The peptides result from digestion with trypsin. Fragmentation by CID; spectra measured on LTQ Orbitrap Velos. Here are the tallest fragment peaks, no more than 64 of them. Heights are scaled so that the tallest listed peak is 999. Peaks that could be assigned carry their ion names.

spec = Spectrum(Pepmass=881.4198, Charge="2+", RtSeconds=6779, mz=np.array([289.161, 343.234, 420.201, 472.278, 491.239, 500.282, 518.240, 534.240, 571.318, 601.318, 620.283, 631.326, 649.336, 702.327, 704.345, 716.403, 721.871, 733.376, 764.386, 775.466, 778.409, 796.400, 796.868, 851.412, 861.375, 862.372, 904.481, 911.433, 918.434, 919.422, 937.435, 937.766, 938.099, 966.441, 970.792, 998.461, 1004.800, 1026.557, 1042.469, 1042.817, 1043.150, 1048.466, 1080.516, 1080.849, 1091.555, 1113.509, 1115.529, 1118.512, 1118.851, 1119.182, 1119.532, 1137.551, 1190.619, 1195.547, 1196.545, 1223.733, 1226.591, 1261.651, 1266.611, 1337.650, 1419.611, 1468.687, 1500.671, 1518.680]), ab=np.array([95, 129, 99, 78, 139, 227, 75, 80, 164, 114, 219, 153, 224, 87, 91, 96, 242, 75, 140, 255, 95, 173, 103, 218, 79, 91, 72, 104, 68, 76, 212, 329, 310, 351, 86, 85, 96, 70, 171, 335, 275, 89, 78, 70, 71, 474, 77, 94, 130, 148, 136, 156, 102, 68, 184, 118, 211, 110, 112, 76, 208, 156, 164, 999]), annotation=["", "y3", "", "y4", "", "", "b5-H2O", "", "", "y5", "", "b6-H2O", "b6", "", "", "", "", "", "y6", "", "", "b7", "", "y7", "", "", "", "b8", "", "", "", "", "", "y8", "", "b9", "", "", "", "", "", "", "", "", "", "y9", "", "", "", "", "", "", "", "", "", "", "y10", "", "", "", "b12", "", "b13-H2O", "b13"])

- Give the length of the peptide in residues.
  A total of 15 residues.

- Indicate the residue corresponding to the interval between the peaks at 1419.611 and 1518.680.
  For a gap of 99.069, the match is valine (V), with residue mass 99.068.

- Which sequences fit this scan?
  - GLFSMLFN[Deamidated]SYEQ[Deamidated]VPK (0.99)

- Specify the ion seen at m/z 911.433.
  The signal at m/z 911.433 is annotated b8: the first 8 residues (GLFSMLFN), charge 1+.

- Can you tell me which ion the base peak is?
  The ion b13 accounts for m/z 1518.680: the first 13 residues (GLFSMLFNSYEQV), charge 1+.

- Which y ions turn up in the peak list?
  y3, y4, y5, y6, y7, y8, y9 and y10.